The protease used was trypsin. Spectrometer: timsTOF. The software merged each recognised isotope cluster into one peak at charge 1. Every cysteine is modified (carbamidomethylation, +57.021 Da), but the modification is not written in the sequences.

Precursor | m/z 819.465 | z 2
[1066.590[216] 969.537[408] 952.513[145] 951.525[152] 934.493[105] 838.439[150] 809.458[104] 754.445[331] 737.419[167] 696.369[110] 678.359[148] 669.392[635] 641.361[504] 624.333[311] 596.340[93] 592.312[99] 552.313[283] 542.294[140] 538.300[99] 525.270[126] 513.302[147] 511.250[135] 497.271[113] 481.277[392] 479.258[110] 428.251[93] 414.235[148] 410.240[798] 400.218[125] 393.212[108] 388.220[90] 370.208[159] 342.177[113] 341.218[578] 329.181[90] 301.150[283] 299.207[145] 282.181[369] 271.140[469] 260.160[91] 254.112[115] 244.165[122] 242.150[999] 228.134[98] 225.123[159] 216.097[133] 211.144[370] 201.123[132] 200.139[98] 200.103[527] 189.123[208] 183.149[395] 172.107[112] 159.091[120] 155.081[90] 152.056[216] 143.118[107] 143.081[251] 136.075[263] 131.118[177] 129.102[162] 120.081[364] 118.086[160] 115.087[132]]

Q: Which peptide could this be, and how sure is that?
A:
- LQVSNVLSQPLAQAAV (secure, 99%)

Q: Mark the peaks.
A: 118.086 (y1), 189.123 (y2), 260.160 (y3), 388.220 (y4), 669.392 (y7), 242.150 (b2), 341.218 (b3), 428.251 (b4), 542.294 (b5), 641.361 (b6), 754.445 (b7), 969.537 (b9), 1066.590 (b10), 370.208 (y4-H2O), 225.123 (b2-NH3), 410.240 (b4-H2O), 525.270 (b5-NH3), 624.333 (b6-NH3), 737.419 (b7-NH3), 951.525 (b9-H2O), 952.513 (b9-NH3), 115.087 (int AA-CO), 143.081 (int AA), 172.107 (int AQ-CO), 183.149 (int PL-CO), 200.103 (int AQ), 200.139 (int QV-CO), 201.123 (int LS), 211.144 (int PL), 216.097 (int SQ), 228.134 (int QV), 271.140 (int AQA), 282.181 (int PLA), 301.150 (int VSN), 329.181 (int LSQ), 342.177 (int AQAA), 400.218 (int VSNV), 414.235 (int SNVL), 481.277 (int PLAQA), 552.313 (int PLAQAA)

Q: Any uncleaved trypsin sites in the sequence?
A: The peptide contains none.

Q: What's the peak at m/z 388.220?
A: What appears at m/z 388.220 is y4, namely the last 4 residues (QAAV), charge 1+.

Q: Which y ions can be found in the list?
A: y1, y2, y3, y4 and y7.